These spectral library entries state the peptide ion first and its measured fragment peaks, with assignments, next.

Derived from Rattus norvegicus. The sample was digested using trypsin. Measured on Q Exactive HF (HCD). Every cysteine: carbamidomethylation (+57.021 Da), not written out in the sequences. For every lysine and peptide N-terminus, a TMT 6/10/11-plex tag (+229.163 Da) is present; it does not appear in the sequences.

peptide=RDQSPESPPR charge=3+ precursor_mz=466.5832
110.072:49.89
112.087:24.37 [immonium R-NH3]
115.087:9.61
116.071:6.78
145.815:7.73
158.093:28.18 [y1-NH3]
164.920:10.26
175.120:100.00 [y1]
195.089:7.84
227.102:7.71
230.171:29.52 [intact tag]
232.141:8.78
235.121:9.78
248.182:23.41
249.099:11.84
251.153:28.20 [b2(2+)]
266.695:10.45
272.172:15.47 [y2]
274.672:26.84
304.285:13.58
304.319:13.39
310.191:16.71
321.669:10.10
331.211:23.41
341.680:10.67 [y6(2+)]
342.177:7.49
344.702:20.10
352.198:10.00 [y3-NH3]
358.224:9.45
361.028:10.95
363.026:25.48
367.231:10.96
369.227:11.37 [y3]
372.204:18.12
376.279:11.11
390.206:22.21
409.570:10.26
426.224:14.31
433.089:9.98
449.180:7.51
453.748:11.85
456.258:33.87 [y4]
457.750:8.22
458.243:12.24
458.740:12.71
459.278:11.32
460.576:11.42 [p-H2O(3+)]
471.750:21.42 [b6(2+)]
501.285:10.52
515.263:29.69 [b7(2+)]
545.283:22.37
559.320:12.72
583.316:8.59
585.299:10.59 [y5]
587.318:13.78
598.313:8.43
601.314:24.02
612.328:15.19 [b3-NH3]
613.320:8.57
620.819:11.15
621.316:13.35
642.331:14.99
658.354:15.92
682.352:33.60 [y6]
699.359:11.09 [b4-NH3]
774.394:15.54
How sure: very high, 99%